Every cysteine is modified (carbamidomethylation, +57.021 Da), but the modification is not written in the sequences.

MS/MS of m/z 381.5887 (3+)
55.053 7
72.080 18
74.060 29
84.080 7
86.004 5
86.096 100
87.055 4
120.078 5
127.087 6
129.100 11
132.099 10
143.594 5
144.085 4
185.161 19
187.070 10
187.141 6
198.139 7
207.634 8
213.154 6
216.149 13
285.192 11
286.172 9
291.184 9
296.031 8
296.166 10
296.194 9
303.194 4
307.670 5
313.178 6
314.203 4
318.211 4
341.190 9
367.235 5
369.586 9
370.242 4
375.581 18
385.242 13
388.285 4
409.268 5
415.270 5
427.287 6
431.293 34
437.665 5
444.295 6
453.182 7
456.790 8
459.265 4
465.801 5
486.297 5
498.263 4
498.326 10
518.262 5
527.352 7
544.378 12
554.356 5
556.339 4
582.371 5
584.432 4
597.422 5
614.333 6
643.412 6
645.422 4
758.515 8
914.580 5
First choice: VITALTLLK(carb)K (0.75); VITALTLLKK(carb) (0.15)
These differ only in where the modification sits.
Protein match: Proteasome subunit beta (L484_017699, W9SWZ3)
Precursor neutral mass: 1141.744 Da
Ion assignments (best match): 86.10 (imm L/I), 431.29 (y3+), 74.06 (y1++), 185.16 (a2+), 72.08 (imm V), 375.58 (prec-H2O+++), 385.24 (b4+), 216.15 (y3++), 544.38 (y4+), 129.10 (y1-H2O+), 285.19 (int. LK(carb)), 498.33 (b5+), 296.19 (b3-H2O+), 286.17 (int. ITA), 456.79 (y8-H2O++), 207.63 (y3-NH3++), 758.52 (y6+), 527.35 (y4-NH3+), 84.08 (imm K-NH3), 367.24 (b4-H2O+), 465.80 (y8++), 415.27 (y7++), 318.21 (y2+), 645.42 (y5+), 314.20 (b3+)

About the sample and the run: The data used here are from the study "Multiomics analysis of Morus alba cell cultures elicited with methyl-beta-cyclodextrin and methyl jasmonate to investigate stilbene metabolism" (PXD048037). The origin of the sample is Morus alba. Recorded for this sample: material: suspension culture cells; extract: total protein, phenol extraction, tryptic digest. The sample was digested using trypsin. Acquired on 6550 iFunnel Q-TOF LC/MS with CID.